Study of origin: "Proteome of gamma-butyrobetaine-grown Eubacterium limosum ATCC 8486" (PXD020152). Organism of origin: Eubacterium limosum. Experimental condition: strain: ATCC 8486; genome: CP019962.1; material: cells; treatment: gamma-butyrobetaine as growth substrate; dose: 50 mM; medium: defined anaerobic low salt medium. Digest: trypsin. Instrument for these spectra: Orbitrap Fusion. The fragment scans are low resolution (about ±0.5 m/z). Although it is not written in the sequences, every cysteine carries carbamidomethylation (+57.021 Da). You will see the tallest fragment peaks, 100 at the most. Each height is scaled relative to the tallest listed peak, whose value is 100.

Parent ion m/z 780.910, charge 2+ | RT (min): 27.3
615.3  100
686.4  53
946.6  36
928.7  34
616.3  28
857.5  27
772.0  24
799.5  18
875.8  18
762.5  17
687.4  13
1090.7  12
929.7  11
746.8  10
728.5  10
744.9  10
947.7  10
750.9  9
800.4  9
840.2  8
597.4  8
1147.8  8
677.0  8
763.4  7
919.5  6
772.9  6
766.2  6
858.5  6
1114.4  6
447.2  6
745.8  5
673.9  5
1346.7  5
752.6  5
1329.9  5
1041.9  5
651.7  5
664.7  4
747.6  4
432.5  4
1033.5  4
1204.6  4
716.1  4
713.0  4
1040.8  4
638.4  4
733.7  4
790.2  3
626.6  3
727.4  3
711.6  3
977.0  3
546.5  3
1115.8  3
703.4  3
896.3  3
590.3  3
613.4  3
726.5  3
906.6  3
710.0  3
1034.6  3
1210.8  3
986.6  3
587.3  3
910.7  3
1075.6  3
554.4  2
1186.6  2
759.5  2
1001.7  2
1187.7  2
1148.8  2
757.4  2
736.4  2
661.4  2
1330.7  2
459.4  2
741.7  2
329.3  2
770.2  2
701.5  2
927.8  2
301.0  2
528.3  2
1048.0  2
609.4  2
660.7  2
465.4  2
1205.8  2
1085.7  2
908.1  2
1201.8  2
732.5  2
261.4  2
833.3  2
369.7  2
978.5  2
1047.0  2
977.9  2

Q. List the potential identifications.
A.
#1 LTAAGGGSFLAPASQGR	0.99

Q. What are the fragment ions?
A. 329.3 [a4+], 447.2 [y4+], 528.3 [b7+], 597.4 [b8-H2O+ or y6-H2O+], 615.3 [y6+ or b8+], 686.4 [y7+], 687.4 [y7+ 13C], 762.5 [b9+], 763.4 [b9+ 13C], 772.0 [prec-H2O++], 799.5 [y8+], 800.4 [y8+ 13C], 857.5 [b10-H2O+], 858.5 [b10-H2O+ 13C], 928.7 [b11-H2O+], 929.7 [b11-H2O+ 13C], 946.6 [y9+], 947.7 [y9+ 13C], 1033.5 [y10+], 1034.6 [y10+ 13C], 1090.7 [y11+], 1147.8 [y12+], 1148.8 [y12+ 13C], 1201.8 [b14+], 1204.6 [y13+], 1346.7 [y15+]

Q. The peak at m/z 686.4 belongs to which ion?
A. The ion at m/z 686.4 is y7+, corresponding to the last 7 residues (APASQGR), charge 1+.